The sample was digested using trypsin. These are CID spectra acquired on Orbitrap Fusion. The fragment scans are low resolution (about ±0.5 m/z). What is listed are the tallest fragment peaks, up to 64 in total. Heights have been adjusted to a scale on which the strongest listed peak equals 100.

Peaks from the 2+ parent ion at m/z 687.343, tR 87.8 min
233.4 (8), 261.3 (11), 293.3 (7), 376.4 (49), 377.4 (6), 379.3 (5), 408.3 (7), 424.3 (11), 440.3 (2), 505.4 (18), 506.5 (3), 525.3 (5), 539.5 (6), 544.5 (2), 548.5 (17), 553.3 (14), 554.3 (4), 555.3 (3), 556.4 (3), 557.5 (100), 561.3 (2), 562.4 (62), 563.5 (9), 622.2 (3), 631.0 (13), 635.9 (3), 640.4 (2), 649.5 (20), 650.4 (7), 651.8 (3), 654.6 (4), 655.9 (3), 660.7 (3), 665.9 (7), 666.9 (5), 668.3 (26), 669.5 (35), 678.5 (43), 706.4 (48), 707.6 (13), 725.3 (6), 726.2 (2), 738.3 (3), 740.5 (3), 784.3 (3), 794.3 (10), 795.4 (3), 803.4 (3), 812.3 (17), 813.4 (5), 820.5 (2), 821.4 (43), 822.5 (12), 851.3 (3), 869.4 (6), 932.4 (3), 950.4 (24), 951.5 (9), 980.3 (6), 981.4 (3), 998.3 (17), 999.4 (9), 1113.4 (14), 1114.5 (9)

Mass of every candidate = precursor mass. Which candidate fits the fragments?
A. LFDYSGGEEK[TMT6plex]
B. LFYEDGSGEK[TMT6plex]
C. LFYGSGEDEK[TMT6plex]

B; LFYEDGSGEK[TMT6plex]. Ion matches (b and y): 10 for A, 18 for B and 10 for C.

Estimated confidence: secure
Annotated peaks: {"261.3": "b2", "376.4": "y1", "377.4": "y1 13C", "424.3": "b3", "505.4": "y2", "506.5": "y2 13C", "525.3": "a4", "544.5": "y3-H2O", "548.5": "y8-H2O²⁺", "553.3": "b4", "554.3": "b4 13C", "557.5": "y8²⁺", "562.4": "y3", "563.5": "y3 13C", "631.0": "y9²⁺", "640.4": "a5", "649.5": "y4", "668.3": "b5", "678.5": "parent-H2O²⁺", "706.4": "y5", "707.6": "y5 13C", "725.3": "b6", "726.2": "b6 13C", "794.3": "b7-H2O", "795.4": "b7-H2O 13C", "803.4": "y6-H2O", "812.3": "b7", "813.4": "b7 13C", "821.4": "y6", "822.5": "y6 13C", "851.3": "b8-H2O", "869.4": "b8", "950.4": "y7", "951.5": "y7 13C", "998.3": "b9", "999.4": "b9 13C", "1113.4": "y8", "1114.5": "y8 13C"}